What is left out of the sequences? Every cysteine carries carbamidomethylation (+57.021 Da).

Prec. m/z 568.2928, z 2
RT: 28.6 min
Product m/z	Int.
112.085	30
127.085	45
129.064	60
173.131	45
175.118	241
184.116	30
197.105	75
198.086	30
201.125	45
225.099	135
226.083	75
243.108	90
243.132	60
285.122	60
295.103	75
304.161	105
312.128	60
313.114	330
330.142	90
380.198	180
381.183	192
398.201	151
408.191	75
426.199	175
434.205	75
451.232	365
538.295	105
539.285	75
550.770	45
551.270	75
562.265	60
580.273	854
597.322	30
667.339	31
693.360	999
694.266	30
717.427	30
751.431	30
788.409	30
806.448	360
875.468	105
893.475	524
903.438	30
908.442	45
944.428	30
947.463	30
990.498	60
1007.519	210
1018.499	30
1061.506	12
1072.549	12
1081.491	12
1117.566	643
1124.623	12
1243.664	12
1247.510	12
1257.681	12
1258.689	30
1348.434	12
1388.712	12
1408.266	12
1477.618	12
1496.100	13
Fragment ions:
175.12	y1 +R
304.16	y2 +E
451.23	y3 +F
580.27	y4 +E
693.36	y5 +L
806.45	y6 +L
893.48	y7 +S
1007.52	y8 +N
243.11	b2 +QN
330.14	b3 +S
434.21	y3-NH3
562.27	y4-H2O
875.47	y7-H2O
990.50	y8-NH3
225.10	b2-H2O
226.08	b2-NH3
312.13	b3-H2O
313.11	b3-NH3
426.20	b4-NH3
538.30	b5-H2O
539.29	b5-NH3
667.34	b6-H2O
944.43	b8-NH3
201.13	SL internal
Ranking:
- QNSLLEFER: 99%
Mods: none; Mass error: +3.6 ppm; Intensity explained: 69%; Bonds covered: 8 of 8; Organism: Cicer arietinum; Neutral mass: 1134.571 Da

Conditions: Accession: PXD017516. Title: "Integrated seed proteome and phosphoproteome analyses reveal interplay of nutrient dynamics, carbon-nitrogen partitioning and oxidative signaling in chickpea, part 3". The specimen is from Cicer arietinum. enzyme=trypsin. Mass spectrometer: TripleTOF 6600.